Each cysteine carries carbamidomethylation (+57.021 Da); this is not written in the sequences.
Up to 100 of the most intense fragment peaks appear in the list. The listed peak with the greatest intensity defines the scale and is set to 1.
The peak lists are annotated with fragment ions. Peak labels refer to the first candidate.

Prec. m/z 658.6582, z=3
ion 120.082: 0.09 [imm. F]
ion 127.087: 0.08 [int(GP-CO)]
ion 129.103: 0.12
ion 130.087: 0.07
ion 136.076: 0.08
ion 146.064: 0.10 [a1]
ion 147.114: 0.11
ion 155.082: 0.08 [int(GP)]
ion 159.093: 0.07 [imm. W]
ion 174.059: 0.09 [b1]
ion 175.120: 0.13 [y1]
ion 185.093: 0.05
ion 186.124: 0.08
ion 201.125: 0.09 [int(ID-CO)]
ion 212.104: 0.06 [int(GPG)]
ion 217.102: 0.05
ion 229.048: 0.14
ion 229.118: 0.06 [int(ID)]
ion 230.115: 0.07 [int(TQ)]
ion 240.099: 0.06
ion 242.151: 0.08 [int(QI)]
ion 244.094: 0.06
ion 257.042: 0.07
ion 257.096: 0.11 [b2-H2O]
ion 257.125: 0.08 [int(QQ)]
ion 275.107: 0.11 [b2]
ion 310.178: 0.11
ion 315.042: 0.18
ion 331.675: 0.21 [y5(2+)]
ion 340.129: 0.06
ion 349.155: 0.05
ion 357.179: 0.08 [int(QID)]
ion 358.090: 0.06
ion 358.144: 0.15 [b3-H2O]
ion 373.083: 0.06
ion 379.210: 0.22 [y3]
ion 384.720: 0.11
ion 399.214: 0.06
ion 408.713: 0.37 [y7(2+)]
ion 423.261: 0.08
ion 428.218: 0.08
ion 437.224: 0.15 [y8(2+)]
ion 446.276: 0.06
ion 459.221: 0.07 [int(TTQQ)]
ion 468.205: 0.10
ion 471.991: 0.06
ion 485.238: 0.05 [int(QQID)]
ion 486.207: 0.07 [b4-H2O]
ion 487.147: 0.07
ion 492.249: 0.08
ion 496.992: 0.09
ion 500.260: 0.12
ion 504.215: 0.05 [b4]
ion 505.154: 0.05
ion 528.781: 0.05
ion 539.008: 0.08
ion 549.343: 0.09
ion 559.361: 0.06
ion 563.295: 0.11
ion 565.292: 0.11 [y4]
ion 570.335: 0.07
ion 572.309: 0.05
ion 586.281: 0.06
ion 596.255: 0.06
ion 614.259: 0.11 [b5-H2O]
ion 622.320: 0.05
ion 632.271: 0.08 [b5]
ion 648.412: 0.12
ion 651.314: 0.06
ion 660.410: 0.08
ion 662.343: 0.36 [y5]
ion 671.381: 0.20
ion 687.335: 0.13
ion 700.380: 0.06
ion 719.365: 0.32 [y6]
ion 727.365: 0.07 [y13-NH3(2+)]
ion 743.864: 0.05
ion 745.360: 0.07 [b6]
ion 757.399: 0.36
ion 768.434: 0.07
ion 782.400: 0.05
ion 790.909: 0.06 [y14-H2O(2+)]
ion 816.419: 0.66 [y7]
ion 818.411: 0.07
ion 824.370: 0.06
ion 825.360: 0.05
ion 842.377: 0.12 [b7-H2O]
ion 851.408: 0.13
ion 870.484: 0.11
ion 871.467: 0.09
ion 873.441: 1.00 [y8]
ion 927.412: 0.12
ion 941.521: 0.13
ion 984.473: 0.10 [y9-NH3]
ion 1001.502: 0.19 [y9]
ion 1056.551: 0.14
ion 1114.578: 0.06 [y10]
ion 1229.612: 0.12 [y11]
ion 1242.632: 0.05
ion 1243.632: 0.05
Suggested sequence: [Acetyl]-MTTQQIDLQGPGPWGFR
Reliability: firm
Mods: acetylation on the N-terminus
Elemental formula: C88H132N24O26S
Precursor error: +3.2 ppm
Explained intensity: 54%
Bonds covered: 14 of 16
From protein: PDZ and LIM domain protein 1 (PDLIM1, O00151)
Organism: Homo sapiens
Observed mass: 1972.953 Da
Order not fixed by the main ion series: T3-Q4, G15-F16

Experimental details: Sample: Homo sapiens. Digestion: trypsin. MS2 fragmentation method: HCD.